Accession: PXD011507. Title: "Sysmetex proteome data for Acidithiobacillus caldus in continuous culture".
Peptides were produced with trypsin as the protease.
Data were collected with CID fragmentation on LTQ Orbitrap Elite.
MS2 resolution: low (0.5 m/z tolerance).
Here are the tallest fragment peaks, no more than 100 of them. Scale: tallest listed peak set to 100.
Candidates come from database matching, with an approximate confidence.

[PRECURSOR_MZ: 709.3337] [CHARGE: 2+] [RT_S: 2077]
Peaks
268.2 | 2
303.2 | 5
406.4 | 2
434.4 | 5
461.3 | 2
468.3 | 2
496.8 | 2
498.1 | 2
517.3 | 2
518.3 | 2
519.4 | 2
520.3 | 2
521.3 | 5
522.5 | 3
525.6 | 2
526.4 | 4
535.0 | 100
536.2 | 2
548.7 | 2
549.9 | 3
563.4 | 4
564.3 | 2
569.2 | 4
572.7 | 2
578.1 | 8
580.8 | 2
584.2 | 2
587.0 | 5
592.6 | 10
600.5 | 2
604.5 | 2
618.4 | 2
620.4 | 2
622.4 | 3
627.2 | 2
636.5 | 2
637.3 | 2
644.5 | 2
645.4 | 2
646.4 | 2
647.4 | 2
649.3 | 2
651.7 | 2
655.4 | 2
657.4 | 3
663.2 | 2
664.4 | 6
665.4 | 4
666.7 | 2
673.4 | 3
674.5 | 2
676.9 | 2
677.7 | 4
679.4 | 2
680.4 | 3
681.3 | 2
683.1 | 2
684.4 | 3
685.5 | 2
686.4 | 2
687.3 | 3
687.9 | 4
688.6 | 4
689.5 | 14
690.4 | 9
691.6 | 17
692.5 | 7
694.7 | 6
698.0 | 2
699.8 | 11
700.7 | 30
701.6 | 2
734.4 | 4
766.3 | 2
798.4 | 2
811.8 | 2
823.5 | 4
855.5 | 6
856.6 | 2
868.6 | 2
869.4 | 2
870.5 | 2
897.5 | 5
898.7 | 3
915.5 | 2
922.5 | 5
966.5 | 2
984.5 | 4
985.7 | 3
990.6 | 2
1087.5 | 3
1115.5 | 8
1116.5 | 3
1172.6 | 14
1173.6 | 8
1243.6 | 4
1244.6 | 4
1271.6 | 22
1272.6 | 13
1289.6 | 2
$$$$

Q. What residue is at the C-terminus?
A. Lysine, symbol K.

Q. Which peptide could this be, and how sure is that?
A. SFDGRGNYSMGVK
Confidence: very high
Alternative assignments: nothing close

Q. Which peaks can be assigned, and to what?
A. 303.2 y3, 434.4 y4, 521.3 y5, 535.0 y10++, 563.4 b5, 592.6 y11++, 620.4 b6, 684.4 y6, 700.7 parent-H2O++, 734.4 b7, 855.5 y8, 856.6 y8 isotope, 869.4 a8, 897.5 b8, 984.5 b9, 985.7 b9 isotope, 1087.5 a10, 1115.5 b10, 1116.5 b10 isotope, 1172.6 b11, 1173.6 b11 isotope, 1243.6 a12, 1271.6 b12, 1272.6 b12 isotope

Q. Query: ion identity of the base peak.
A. For m/z 535.0, the assignment is y10++: the last 10 residues (GRGNYSMGVK), charge 2+.

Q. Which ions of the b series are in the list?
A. b5, b6, b7, b8, b9, b10, b11 and b12.

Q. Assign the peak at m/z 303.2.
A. You are looking at y3 at m/z 303.2, which corresponds to the last 3 residues (GVK), charge 1+.